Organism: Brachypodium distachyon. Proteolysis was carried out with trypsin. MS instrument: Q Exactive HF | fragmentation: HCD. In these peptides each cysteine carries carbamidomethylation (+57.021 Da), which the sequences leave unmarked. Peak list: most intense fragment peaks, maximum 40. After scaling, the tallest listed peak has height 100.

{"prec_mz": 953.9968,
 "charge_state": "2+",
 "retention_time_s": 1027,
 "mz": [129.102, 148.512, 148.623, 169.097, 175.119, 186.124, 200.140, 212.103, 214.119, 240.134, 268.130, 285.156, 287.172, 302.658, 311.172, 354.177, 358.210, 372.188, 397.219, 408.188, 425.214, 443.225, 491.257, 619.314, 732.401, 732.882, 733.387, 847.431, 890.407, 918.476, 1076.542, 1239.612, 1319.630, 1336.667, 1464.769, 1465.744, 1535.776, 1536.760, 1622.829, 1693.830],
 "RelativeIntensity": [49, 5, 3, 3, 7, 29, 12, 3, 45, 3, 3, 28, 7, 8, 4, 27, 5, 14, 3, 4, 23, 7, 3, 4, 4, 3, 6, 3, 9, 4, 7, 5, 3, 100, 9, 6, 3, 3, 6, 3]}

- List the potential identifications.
  1. NVASAKPYGTWLQQSTR (near certain)

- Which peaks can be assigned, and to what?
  {"175.12": "y1", "186.12": "a2", "200.14": "int. AK", "214.12": "b2", "268.13": "b3-17", "285.16": "b3", "287.17": "int. SAK", "354.18": "b4-18", "358.21": "int. ASAK", "372.19": "b4", "425.21": "b5-18", "443.23": "b5", "491.26": "y4", "619.31": "y5", "732.40": "y6", "732.88": "y12^2", "733.39": "y12^2 isotope", "847.43": "y15^2", "918.48": "y7", "1076.54": "y9", "1239.61": "y10", "1319.63": "y11-17", "1336.67": "y11", "1464.77": "y12", "1622.83": "y14"}

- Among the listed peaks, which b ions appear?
  b2, b3, b4 and b5.

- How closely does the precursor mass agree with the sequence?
  The calculated m/z comes out at 953.9921, for an error of +4.9 ppm.